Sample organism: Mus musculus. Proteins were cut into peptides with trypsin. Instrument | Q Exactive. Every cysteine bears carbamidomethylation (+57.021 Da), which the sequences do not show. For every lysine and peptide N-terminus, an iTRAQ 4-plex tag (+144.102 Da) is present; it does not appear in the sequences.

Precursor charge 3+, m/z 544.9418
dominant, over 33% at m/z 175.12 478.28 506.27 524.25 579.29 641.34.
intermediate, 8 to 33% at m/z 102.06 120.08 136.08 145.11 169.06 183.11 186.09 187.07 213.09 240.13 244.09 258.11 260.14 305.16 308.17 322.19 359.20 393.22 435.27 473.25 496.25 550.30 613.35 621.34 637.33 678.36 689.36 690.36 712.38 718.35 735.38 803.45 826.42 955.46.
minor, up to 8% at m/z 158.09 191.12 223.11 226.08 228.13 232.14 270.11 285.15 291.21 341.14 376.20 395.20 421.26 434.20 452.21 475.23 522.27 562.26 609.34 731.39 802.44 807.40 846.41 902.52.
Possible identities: {"YLGYANEVGEAFR": 0.99}
Modifications: only the fixed ones; Precursor error: -1.8 ppm; Share of listed intensity explained: 55%; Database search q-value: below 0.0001; Neutral mass: 1631.804 Da; Stretches of unproven order: none
Identified fragments:
579.29: y5
478.28: b3
641.34: b4
175.12: y1
186.09: internal AN
678.36: y6
613.35: a4
712.38: b5
393.22: y3
826.42: b6
136.08: imm(Y)
120.08: imm(F)
305.16: y2-NH3
145.11: tag ion
308.17: b1
169.06: internal GE-H2O
955.46: b7
102.06: imm(E)
322.19: y2
258.11: internal GEA
244.09: internal NE
187.07: internal GE
158.09: y1-NH3
421.26: b2
226.08: internal NE-H2O
807.40: y7
522.27: y4
376.20: y3-NH3
562.26: y5-NH3